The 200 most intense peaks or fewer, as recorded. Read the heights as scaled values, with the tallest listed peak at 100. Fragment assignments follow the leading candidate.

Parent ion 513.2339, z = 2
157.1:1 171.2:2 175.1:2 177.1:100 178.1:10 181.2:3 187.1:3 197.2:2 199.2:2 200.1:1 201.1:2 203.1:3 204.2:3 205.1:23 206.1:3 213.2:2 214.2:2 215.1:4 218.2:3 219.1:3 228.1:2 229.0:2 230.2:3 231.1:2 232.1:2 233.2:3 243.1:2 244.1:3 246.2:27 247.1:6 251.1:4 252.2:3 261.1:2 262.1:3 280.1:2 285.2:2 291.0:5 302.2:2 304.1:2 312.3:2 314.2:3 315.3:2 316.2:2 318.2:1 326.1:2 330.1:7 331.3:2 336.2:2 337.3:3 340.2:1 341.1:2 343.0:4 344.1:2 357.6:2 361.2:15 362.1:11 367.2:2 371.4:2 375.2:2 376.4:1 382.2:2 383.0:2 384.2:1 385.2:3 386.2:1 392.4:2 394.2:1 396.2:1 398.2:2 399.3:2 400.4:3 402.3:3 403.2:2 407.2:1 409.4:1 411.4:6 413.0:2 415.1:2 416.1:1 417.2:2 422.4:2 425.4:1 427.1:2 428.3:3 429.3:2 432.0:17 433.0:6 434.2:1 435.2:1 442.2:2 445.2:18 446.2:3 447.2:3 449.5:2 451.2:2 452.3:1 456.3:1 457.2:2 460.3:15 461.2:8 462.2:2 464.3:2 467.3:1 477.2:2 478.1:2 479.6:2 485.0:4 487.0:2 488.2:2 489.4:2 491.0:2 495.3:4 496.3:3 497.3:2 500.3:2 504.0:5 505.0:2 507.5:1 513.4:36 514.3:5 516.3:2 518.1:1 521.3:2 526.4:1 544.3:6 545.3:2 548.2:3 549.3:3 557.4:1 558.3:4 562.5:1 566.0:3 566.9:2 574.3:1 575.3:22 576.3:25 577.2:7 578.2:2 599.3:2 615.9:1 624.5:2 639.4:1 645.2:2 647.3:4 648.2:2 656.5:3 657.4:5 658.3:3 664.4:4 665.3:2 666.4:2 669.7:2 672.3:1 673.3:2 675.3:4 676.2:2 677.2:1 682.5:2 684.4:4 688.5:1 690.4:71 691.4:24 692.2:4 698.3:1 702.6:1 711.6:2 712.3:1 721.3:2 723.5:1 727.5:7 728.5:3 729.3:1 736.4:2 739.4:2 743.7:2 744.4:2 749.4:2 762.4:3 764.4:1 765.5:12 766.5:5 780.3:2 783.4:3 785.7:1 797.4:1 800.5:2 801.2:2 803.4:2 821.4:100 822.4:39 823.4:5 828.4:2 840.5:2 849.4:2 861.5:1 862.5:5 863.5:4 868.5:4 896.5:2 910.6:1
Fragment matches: 246.2 = y2, 361.2 = y3, 460.3 = y4, 575.3 = y5, 690.4 = y6, 821.4 = y7, 205.1 = b2, 336.2 = b3, 558.3 = y5-NH3, 187.1 = b2-H2O, 548.2 = b5-H2O, 647.3 = b6-H2O, 177.1 = a2, 648.2 = b6-H2O isotope, 691.4 = y6 isotope, 822.4 = y7 isotope
Match: GFMDDVDVK
Confidence: confident
Also possible: none close
Elemental formula: C44H68N10O16S
Monoisotopic mass: 1024.4535 Da
Intensity explained: 45%
Bond coverage: 6 of 8
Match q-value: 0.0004
Order not fixed by the main ion series: G1-F2, V8-K9

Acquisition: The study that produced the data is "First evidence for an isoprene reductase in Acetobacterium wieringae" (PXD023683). Experimental condition: organism: enrichment culture (Acetobacterium wieringae and Comamonas sp.); material: cells; medium: H2/bicarbonate minimal medium; treatment: no isoprene; time: 10 days. The proteins were cleaved with trypsin. Spectra from Orbitrap Fusion Lumos, fragmentation method HCD. Fragments were measured at unit resolution, so match them within 0.5 m/z.